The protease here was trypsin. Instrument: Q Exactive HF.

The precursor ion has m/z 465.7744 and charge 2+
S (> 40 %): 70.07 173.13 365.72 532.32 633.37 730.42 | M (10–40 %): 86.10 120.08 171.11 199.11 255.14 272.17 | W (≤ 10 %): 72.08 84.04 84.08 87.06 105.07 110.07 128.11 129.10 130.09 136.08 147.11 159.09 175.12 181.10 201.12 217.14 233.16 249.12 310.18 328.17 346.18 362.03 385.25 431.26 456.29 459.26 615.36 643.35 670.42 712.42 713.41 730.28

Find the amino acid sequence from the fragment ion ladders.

With m/z 465.7744 and charge 2+, the precursor has a neutral mass of 929.534 Da.

From the C-terminus, the y series, with water plus one proton (19.018) as its origin:
y1 175.12: +156.10 = R
y2 272.17: +97.05 = P
y3 385.25: +113.08 = L/I
y4 532.32: +147.07 = F
y5 633.37: +101.05 = T
y6 730.42: +97.05 = P
The last y ion falls 200.12 short of MH+, which corresponds to a gap that could be L/I + S, or T + V

From these steps alone: <200.12>PTFLPR. L is written for L/I.

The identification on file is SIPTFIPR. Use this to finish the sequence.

200.12 Da is SI, whose residues add up to 200.116.
Calculated mass 929.533 Da; observed 929.534 Da.

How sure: very high, 99%
Interpreted peaks: 175.12 -> y1 +R, 272.17 -> y2 +P, 385.25 -> y3 +I, 532.32 -> y4 +F, 633.37 -> y5 +T, 730.42 -> y6 +P, 365.72 -> y6²⁺, 201.12 -> b2 +SI, 255.14 -> y2-NH3, 615.36 -> y5-H2O, 712.42 -> y6-H2O, 173.13 -> a2, 171.11 -> int(PT-CO), 181.10 -> int(PT-H2O), 199.11 -> int(PT), 249.12 -> int(TF), 328.17 -> int(PTF-H2O), 346.18 -> int(PTF), 459.26 -> int(IPTF), 70.07 -> imm(P), 86.10 -> imm(L/I), 120.08 -> imm(F)